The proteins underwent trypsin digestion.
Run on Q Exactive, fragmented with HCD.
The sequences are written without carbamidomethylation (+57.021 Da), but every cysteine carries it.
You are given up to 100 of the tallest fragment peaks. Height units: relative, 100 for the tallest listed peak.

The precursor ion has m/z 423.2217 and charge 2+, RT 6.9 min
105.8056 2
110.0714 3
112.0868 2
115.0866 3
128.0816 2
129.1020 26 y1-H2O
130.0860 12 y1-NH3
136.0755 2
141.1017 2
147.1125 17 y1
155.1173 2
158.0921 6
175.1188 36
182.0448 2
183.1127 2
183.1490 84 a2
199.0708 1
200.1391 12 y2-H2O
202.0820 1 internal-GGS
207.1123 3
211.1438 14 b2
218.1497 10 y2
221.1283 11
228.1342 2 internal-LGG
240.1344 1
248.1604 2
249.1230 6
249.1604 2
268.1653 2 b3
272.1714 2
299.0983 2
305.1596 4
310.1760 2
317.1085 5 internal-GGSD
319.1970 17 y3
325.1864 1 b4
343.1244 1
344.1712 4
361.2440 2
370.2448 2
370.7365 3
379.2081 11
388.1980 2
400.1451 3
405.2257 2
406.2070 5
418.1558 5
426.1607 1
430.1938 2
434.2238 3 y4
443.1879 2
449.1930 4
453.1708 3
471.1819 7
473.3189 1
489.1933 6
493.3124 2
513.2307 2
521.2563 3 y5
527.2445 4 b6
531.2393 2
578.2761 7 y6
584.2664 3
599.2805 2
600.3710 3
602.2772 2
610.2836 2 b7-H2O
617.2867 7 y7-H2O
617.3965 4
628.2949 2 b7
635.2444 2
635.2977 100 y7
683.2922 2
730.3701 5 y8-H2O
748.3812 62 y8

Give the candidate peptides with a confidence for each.
PLGGSDTAK
Posterior probability: 99%

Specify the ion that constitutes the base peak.
m/z 635.2977 is y7: the last 7 residues (GGSDTAK), charge 1+.

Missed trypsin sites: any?
None were missed.